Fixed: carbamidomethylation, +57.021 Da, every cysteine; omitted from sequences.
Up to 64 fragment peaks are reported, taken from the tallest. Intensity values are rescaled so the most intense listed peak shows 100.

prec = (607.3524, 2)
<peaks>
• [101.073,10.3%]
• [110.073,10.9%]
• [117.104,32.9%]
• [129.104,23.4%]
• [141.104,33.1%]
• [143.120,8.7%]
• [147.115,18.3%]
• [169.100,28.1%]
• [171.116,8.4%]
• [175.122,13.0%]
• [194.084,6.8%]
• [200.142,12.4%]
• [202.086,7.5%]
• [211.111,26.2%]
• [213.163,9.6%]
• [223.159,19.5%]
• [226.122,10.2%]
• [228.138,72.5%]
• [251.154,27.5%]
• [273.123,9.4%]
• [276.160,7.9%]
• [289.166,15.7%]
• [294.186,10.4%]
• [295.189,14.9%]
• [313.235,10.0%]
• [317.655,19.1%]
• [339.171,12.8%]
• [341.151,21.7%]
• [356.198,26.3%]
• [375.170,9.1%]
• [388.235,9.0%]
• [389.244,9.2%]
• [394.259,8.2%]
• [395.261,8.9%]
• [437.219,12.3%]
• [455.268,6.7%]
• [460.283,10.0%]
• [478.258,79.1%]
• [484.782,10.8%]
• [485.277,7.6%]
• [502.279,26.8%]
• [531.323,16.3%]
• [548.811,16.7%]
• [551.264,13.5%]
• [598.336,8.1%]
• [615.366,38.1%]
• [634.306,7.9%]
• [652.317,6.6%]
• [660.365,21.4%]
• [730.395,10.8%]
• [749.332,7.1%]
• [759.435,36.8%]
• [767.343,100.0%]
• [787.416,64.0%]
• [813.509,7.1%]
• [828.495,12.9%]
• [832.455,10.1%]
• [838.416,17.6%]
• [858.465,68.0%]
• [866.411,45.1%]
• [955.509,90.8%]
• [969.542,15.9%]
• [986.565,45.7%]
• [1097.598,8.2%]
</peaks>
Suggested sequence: VQQVVEAAIEK (confidence 99%)
Mods: none
Molecular formula: C53H92N14O18
Precursor mass error: +15.5 ppm
Intensity explained: 30%
From protein: Ribonuclease J (rnjA, A0A1D2KE14)
Identified fragments:
<peaks>
• [101.073,10.3%] immonium Q
• [110.073,10.9%] none
• [117.104,32.9%] none
• [129.104,23.4%] y1-H2O
• [141.104,33.1%] none
• [143.120,8.7%] none
• [147.115,18.3%] y1
• [169.100,28.1%] none
• [171.116,8.4%] none
• [175.122,13.0%] none
• [194.084,6.8%] none
• [200.142,12.4%] a2
• [202.086,7.5%] none
• [211.111,26.2%] b2-NH3
• [213.163,9.6%] none
• [223.159,19.5%] none
• [226.122,10.2%] none
• [228.138,72.5%] b2
• [251.154,27.5%] none
• [273.123,9.4%] none
• [276.160,7.9%] y2
• [289.166,15.7%] none
• [294.186,10.4%] none
• [295.189,14.9%] none
• [313.235,10.0%] none
• [317.655,19.1%] none
• [339.171,12.8%] b3-NH3
• [341.151,21.7%] none
• [356.198,26.3%] b3
• [375.170,9.1%] none
• [388.235,9.0%] none
• [389.244,9.2%] y3
• [394.259,8.2%] none
• [395.261,8.9%] none
• [437.219,12.3%] none
• [455.268,6.7%] b4
• [460.283,10.0%] y4
• [478.258,79.1%] none
• [484.782,10.8%] y9-H2O 2+
• [485.277,7.6%] y9-NH3 2+
• [502.279,26.8%] none
• [531.323,16.3%] y5
• [548.811,16.7%] y10-H2O 2+
• [551.264,13.5%] none
• [598.336,8.1%] none
• [615.366,38.1%] none
• [634.306,7.9%] none
• [652.317,6.6%] none
• [660.365,21.4%] y6
• [730.395,10.8%] none
• [749.332,7.1%] none
• [759.435,36.8%] y7
• [767.343,100.0%] none
• [787.416,64.0%] none
• [813.509,7.1%] none
• [828.495,12.9%] none
• [832.455,10.1%] none
• [838.416,17.6%] none
• [858.465,68.0%] none
• [866.411,45.1%] none
• [955.509,90.8%] none
• [969.542,15.9%] y9-NH3
• [986.565,45.7%] y9
• [1097.598,8.2%] y10-NH3
</peaks>

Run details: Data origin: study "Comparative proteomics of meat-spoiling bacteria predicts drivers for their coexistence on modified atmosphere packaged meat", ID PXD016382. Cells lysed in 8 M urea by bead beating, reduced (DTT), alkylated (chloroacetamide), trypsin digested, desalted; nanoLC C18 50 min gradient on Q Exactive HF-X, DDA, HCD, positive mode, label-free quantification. Protease used: trypsin. Instrument: Q Exactive HF-X; fragmentation: HCD.